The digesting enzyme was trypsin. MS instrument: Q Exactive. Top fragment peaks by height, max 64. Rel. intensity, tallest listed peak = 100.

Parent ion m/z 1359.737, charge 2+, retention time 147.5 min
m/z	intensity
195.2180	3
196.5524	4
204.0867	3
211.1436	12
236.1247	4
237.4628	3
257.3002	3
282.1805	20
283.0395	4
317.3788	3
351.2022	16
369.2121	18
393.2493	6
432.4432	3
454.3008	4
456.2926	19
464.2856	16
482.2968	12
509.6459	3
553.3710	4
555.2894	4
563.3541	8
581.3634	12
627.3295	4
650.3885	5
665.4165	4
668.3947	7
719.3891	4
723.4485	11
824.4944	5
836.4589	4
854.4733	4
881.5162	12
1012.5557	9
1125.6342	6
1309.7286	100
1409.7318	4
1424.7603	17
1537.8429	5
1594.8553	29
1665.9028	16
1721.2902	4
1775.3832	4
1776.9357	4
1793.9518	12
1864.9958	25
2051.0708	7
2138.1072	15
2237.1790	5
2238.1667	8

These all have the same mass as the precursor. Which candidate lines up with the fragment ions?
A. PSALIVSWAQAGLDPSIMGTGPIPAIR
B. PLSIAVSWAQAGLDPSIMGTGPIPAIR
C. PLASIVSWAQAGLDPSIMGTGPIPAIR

Choose C, PLASIVSWAQAGLDPSIMGTGPIPAIR. Matches (b and y ions) = 22 for A, 22 for B and 24 for C.

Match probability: 99%
Fragment matches: y(4) at 456.2926; y(7) at 723.4485; y(8) at 824.4944; y(9) at 881.5162; y(10) at 1012.5557; y(11) at 1125.6342; y(13) at 1309.7286; y(14) at 1424.7603; y(15) at 1537.8429; y(16) at 1594.8553; y(17) at 1665.9028; y(18) at 1793.9518; y(19) at 1864.9958; y(20) at 2051.0708; y(21) at 2138.1072; y(22) at 2237.1790; b(2) at 211.1436; b(3) at 282.1805; b(4) at 369.2121; b(5) at 482.2968; b(6) at 581.3634; b(7) at 668.3947; b(8) at 854.4733; b(14) at 1409.7318; y(18)-NH3 at 1776.9357; b(4)-H2O at 351.2022; b(5)-H2O at 464.2856; b(6)-H2O at 563.3541; b(7)-H2O at 650.3885; b(8)-H2O at 836.4589; a(5) at 454.3008; a(6) at 553.3710; y(22) iso1 at 2238.1667